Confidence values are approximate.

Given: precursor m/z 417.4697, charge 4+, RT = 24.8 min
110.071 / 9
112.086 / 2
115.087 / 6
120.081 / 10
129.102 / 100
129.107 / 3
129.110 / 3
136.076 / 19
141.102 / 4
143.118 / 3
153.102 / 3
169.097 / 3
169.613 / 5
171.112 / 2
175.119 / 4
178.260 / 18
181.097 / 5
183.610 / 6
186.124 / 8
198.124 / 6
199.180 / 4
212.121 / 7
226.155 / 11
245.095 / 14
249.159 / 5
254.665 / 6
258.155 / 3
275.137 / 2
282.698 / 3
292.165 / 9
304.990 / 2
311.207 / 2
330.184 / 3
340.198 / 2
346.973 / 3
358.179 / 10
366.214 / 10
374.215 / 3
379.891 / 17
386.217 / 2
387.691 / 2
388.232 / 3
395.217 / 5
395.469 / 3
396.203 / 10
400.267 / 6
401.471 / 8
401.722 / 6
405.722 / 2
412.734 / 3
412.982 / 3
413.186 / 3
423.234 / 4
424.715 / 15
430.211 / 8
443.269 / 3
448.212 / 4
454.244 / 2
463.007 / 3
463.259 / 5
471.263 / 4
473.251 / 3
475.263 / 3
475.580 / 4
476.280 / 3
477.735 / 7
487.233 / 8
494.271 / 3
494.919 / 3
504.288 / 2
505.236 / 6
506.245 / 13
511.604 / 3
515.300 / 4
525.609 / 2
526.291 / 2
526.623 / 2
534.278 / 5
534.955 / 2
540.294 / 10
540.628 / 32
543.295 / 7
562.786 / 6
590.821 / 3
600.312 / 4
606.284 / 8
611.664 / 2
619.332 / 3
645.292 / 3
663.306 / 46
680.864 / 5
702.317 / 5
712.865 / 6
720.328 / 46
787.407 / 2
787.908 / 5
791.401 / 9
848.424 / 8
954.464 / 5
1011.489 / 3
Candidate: GKPM[+15.9949]IIYKGGTSREGG
Confidence: likely, 80%
Other possibilities: GGKPM[+15.9949]IIYKGGTSREG - long shot, 10%
Fragment assignments, assuming the first:
663.306: y7
720.328: y8
136.076: immonium Y
424.715: y9^2+
506.245: y10^2+
366.214: b4-CH4SO
358.179: int. PM[+15.9949]I
401.471: precursor-CH4SO^4+
430.211: b4
186.124: b2
848.424: y9
606.284: y6
543.295: b5
401.722: precursor-CH4SO^4+ isotope
505.236: y5
562.786: y11^2+
787.908: b15-NH3^2+
702.317: y8-H2O
515.300: a5
471.263: int. PM[+15.9949]II
645.292: y7-H2O
169.097: b2-NH3
1011.489: y10
413.186: b4-NH3
619.332: y12^2+
494.271: b9-NH3^2+
112.086: immonium R-NH3
787.407: b15-H2O^2+

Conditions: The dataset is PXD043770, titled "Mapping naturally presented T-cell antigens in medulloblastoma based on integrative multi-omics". The sample under study is from Homo sapiens. Recorded for this sample: material: brain tumor tissue; clinical group: medulloblastoma; extract: HLA class II immunoprecipitation (Tü39 and L243). Sample preparation did not include digestion with a protease. Acquisition: HCD on Orbitrap Fusion Lumos.